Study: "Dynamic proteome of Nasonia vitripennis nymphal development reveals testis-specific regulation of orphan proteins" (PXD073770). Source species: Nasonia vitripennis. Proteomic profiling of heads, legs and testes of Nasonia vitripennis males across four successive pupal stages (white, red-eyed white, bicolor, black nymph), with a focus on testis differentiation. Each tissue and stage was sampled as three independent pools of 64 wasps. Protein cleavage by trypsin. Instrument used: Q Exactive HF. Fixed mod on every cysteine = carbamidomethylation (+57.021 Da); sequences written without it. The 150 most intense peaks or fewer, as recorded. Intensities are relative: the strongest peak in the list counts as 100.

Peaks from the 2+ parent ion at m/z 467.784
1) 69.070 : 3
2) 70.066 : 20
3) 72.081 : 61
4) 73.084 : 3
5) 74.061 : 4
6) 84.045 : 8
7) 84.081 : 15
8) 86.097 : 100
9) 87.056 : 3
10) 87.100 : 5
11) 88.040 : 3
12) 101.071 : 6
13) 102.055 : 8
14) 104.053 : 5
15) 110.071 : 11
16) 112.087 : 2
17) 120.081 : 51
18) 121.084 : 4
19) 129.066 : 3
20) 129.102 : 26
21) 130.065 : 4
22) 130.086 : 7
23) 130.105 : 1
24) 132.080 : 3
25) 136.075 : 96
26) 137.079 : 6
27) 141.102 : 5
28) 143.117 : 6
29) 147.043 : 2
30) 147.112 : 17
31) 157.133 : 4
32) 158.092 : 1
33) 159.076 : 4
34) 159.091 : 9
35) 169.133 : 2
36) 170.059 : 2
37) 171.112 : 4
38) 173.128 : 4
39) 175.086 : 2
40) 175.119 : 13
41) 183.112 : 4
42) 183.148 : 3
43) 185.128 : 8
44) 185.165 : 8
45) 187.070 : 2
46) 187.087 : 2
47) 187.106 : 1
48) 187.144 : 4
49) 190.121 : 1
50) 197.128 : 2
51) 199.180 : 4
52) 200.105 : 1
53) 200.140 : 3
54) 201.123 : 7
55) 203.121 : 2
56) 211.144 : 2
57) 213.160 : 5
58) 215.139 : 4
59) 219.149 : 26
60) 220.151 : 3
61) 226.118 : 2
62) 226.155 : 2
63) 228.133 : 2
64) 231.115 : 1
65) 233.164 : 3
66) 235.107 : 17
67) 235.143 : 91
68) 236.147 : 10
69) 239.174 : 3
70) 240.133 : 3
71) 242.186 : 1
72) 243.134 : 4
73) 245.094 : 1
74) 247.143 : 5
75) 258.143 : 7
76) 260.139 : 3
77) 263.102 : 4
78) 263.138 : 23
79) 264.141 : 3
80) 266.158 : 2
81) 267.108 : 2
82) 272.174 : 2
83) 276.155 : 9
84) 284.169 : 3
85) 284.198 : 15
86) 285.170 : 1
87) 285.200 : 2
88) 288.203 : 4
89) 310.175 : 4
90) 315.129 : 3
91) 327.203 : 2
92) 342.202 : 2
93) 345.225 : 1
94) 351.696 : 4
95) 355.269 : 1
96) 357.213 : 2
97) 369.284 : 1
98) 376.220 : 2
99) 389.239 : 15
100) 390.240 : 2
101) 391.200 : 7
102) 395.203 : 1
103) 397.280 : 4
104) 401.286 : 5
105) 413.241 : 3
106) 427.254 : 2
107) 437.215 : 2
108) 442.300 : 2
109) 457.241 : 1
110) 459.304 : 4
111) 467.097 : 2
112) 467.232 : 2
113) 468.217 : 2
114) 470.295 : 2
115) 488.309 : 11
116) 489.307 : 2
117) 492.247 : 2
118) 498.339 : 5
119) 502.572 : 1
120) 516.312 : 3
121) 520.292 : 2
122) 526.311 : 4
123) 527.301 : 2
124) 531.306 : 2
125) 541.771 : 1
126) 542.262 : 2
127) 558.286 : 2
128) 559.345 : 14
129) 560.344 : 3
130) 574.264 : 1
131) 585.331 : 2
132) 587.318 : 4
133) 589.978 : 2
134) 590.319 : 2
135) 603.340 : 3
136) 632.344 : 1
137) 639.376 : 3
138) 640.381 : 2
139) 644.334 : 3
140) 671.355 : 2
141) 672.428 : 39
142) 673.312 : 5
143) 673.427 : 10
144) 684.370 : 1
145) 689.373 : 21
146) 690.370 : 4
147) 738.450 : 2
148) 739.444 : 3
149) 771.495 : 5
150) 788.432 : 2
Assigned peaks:
imm. V	72.081
imm. V iso1	73.084
imm. E-H2O	84.045
imm. K-NH3	84.081
imm. L/I	86.097
imm. L/I iso1	87.100
imm. E	102.055
y1-H2O+	129.102
y1-NH3+	130.086
y1-H2O+ iso1	130.105
imm. Y	136.075
imm. Y iso1	137.079
int(AV-CO)	143.117
y1+	147.112
int(LA-CO)	157.133
int(AV)	171.112
int(LA)	185.128
int(VL-CO)	185.165
int(VL)	213.160
int(LE-CO)	215.139
a2+	235.143
a2+ iso1	236.147
int(LE)	243.134
y2-H2O+	258.143
b2+	263.138
b2+ iso1	264.141
y2+	276.155
int(VLA)	284.198
int(VLA) iso1	285.200
int(VLE)	342.202
b3+	376.220
y3+	389.239
y3+ iso1	390.240
int(LAVL)	397.280
int(AVLE)	413.241
y4-H2O+	470.295
y4+	488.309
y5+	559.345
y5+ iso1	560.344
y6+	672.428
y6+ iso1	673.427
y7+	771.495
Sequence: YVLAVLEK, high
Mods: none; Calculated mass: 933.5535 Da; Share of listed intensity explained: 61%; Bonds covered: 7 of 7; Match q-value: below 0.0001; Protein match: Putative hydroxypyruvate isomerase (100117959, A0A7M7G975); Organism: Nasonia vitripennis; Measured neutral mass: 933.553 Da; Order not fixed by the main ion series: none